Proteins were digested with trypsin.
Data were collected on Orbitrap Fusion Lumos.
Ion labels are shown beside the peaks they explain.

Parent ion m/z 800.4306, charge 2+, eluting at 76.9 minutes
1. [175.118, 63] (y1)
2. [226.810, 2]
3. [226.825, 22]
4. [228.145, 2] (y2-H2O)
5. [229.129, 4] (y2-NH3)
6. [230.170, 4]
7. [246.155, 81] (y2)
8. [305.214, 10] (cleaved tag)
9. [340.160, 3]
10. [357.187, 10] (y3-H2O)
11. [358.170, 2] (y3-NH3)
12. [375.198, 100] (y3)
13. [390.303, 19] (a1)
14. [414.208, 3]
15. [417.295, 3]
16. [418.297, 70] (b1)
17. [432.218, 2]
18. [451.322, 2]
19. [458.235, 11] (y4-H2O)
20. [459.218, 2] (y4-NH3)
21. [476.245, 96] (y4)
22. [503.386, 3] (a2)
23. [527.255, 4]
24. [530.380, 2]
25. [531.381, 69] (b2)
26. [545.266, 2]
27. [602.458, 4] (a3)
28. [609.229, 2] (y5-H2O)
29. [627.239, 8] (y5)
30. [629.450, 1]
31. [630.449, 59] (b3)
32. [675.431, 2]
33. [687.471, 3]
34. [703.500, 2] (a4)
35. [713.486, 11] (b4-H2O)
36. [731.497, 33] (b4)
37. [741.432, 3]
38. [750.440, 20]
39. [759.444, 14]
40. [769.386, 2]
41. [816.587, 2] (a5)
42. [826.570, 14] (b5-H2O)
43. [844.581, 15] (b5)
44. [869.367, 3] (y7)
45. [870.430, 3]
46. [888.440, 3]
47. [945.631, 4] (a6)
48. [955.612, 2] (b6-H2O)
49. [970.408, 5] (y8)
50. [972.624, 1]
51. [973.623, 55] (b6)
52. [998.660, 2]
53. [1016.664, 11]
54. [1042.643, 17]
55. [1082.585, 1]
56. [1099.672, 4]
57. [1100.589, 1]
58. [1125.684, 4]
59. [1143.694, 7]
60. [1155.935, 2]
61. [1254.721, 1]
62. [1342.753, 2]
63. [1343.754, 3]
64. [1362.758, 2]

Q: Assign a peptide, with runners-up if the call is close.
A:
#1 [TMTpro]-IIVTLEC[Trioxidation]TEAR, good, 90%

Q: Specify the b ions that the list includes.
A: b1, b2, b3, b4, b5 and b6.